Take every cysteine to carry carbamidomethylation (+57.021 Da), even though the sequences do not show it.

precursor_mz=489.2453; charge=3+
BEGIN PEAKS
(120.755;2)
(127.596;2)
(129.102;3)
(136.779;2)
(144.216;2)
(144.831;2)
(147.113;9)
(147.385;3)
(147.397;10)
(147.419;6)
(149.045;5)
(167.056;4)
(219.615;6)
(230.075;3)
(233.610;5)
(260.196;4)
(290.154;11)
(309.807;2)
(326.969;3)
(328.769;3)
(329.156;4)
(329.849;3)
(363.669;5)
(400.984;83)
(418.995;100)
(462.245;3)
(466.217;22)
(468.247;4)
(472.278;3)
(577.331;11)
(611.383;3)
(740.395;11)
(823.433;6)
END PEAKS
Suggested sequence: RGDHLM[+15.9949]YSTITR (fairly confident)
Modifications: oxidation on M6
Mass error: -0.2 ppm
Share of listed intensity explained: 22%
Backbone bonds with an ion: 5 of 11
Taxon: Trichoplusia ni
Residues whose order the peaks leave open: R1-D3, S8-R12
Peak labels:
- b4^2, 233.610
- b5^2, 290.154
- b3, 329.156
- b6^2, 363.669
- b4, 466.217
- y5, 577.331
- y6, 740.395
- y7-64, 823.433

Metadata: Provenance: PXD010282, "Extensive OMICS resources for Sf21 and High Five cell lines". Species in the dataset: Spodoptera frugiperda and Trichoplusia ni. The sample: strain: High Five; material: cells; extract: tryptic peptides, high pH reversed-phase prefractionated; method: MaxQuant Andromeda peak list, HCD FTMS. The digestion used trypsin. Multiply charged fragments may be listed at their singly charged m/z, since the data were charge-deconvoluted.